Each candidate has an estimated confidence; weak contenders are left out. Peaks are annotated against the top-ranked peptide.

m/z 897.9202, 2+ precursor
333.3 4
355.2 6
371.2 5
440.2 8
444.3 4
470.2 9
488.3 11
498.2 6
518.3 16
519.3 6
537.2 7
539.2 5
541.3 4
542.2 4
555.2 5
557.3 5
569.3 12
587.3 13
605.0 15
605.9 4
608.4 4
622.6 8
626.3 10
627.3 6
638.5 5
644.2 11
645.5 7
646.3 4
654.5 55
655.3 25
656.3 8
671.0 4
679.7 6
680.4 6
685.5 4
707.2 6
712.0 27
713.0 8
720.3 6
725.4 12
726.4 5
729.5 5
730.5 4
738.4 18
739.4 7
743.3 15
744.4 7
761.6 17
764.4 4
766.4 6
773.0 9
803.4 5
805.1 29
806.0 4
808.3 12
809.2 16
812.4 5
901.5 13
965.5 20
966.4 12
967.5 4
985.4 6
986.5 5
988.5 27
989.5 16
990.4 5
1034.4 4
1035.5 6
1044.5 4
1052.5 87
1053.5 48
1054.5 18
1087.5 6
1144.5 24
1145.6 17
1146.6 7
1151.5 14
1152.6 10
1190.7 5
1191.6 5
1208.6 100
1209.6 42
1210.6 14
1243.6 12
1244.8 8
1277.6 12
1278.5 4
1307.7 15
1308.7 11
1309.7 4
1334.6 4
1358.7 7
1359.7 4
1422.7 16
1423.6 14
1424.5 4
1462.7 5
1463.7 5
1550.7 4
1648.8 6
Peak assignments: 333.3 -> y(3) +SVK, 518.3 -> y(5) +GQ, 655.3 -> y(6) +H, 965.5 -> y(8) +YM[+15.9949], 1052.5 -> y(9) +S, 1151.5 -> y(10) +V, 1208.6 -> y(11) +G, 605.0 -> y(11)++, 1307.7 -> y(12) +V, 654.5 -> y(12)++, 1422.7 -> y(13) +D, 712.0 -> y(13)++, 761.6 -> y(14)++ +V, 805.1 -> y(15)++ +S, 488.3 -> b(5), 587.3 -> b(6) +V, 644.2 -> b(7) +G, 743.3 -> b(8) +V, 1277.6 -> b(12), 1334.6 -> b(13) +G, 1462.7 -> b(14) +Q, 1648.8 -> b(16) +SV, 444.3 -> y(4)-NH3, 1034.4 -> y(9)-H2O, 1035.5 -> y(9)-NH3, 355.2 -> b(4)-H2O, 470.2 -> b(5)-H2O, 569.3 -> b(6)-H2O, 626.3 -> b(7)-H2O, 725.4 -> b(8)-H2O, 812.4 -> b(9)-H2O, 519.3 -> y(5) isotope, 656.3 -> y(6) isotope, 726.4 -> b(8)-H2O isotope, 744.4 -> b(8) isotope, 966.4 -> y(8) isotope, 1053.5 -> y(9) isotope, 1152.6 -> y(10) isotope, 1209.6 -> y(11) isotope, 1278.5 -> b(12) isotope, 1308.7 -> y(12) isotope, 1423.6 -> y(13) isotope, 1463.7 -> b(14) isotope
Rank 1: DASVDVGVSYM[+15.9949]HGQSVK (99%)
Precursor mass error: +0.2 ppm
Explained intensity: 64%
Bond coverage: 13 of 16
Source protein: Long-chain fatty acid transport protein (fadL, Q8XCN6)
Position in protein: 405-421
Order taken from the database: D1-A2, Y10-M11, S15-V16

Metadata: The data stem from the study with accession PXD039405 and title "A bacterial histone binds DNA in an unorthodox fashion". Experimental condition: organism: Bdellovibrio bacteriovorus; material: cells; extract: sucrose gradient top fraction (soluble cytosolic proteins); method: LTQ Orbitrap Velos, CID, 120 min stepped gradient. Digestion: trypsin. The fragments were produced by CID. Fragment masses are of low resolution, good to about 0.5 m/z.